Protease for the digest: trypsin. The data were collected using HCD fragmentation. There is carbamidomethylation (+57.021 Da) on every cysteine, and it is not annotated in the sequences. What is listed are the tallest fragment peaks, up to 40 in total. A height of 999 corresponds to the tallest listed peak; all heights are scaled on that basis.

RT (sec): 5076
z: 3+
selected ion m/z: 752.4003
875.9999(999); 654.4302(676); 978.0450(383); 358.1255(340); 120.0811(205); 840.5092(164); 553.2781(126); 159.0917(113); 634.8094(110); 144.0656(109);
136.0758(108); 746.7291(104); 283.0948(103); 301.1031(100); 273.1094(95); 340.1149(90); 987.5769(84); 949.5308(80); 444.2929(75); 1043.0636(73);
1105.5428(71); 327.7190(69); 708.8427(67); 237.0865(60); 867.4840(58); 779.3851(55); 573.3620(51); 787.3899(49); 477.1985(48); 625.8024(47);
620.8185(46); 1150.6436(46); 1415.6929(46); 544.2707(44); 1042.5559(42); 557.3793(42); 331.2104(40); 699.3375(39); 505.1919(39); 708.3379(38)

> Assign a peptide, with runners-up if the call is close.
[Acetyl]-EEGFPIRPHYFWPLLVGR
How sure: 99%

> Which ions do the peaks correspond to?
y14++ at 875.9999 | y6 at 654.4302 | y16++ at 978.0450 | b3 at 358.1255 | imm F at 120.0811 | y7 at 840.5092 | b9++ at 553.2781 | imm W at 159.0917 | b10++ at 634.8094 | a1 at 144.0656 | imm Y at 136.0758 | precursor-NH3+++ at 746.7291 | b2-H2O at 283.0948 | b2 at 301.1031 | a2 at 273.1094 | b3-H2O at 340.1149 | y8 at 987.5769 | y15++ at 949.5308 | y4 at 444.2929 | y17++ isotope at 1043.0636 | b9 at 1105.5428 | y6++ at 327.7190 | y14-NH3++ at 867.4840 | a4 at 477.1985 | b10-H2O++ at 625.8024 | y9 at 1150.6436 | b9-H2O++ at 544.2707 | y17++ at 1042.5559 | y5 at 557.3793 | y3 at 331.2104 | b11-H2O++ at 699.3375 | b4 at 505.1919 | b11++ at 708.3379

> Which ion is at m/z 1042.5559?
At m/z 1042.5559 the ion is y17++, which denotes the last 17 residues (EGFPIRPHYFWPLLVGR), charge 2+.

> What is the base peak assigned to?
The peak at m/z 875.9999 comes from y14++, that is, the last 14 residues (PIRPHYFWPLLVGR), charge 2+.

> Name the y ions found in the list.
y3, y4, y5, y6, y7, y8, y9, y14, y15, y16 and y17.